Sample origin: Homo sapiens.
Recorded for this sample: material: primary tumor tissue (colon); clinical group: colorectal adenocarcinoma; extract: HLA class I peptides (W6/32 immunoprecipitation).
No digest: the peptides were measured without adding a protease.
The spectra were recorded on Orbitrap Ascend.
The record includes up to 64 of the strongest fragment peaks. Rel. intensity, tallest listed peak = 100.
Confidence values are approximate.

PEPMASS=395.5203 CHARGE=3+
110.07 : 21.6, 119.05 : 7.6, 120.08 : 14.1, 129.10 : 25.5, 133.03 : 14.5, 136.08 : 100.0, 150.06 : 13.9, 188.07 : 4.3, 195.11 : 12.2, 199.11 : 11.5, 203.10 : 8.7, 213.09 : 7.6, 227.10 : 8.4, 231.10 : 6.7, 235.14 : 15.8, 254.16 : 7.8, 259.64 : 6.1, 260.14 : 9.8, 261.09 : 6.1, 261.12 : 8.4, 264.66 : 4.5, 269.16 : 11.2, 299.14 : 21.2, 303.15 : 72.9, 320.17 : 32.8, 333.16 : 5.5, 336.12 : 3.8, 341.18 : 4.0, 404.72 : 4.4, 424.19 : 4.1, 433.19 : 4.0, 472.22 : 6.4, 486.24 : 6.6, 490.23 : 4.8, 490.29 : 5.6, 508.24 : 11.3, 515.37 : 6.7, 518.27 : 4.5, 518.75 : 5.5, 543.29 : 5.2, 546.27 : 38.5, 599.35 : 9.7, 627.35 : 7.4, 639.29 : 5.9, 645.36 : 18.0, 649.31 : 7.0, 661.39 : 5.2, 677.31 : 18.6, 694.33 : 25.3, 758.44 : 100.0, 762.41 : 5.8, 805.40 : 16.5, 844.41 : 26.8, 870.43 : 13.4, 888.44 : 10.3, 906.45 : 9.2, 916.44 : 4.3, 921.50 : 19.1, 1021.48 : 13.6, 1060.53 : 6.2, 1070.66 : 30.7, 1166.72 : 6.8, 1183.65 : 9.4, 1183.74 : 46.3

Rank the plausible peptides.
YRPEMKTEM
Confidence in the match: almost certain
Next best: none in contention

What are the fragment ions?
* 136.08 = Y immonium
* 303.15 = b2-NH3
* 546.27 = b4
* 320.17 = b2
* 677.31 = b5
* 805.40 = b6
* 150.06 = y1
* 1021.48 = y8
* 508.24 = y4
* 888.44 = b7-H2O
* 906.45 = b7
* 649.31 = a5
* 261.09 = y2-H2O
* 639.29 = y5
* 490.23 = y4-H2O
* 518.27 = a4
* 424.19 = y7-H2O^2
* 433.19 = y7^2

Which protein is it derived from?
Heterogeneous nuclear ribonucleoprotein U-like protein 1 (HNRNPUL1, Q9BUJ2), residues 137 to 145.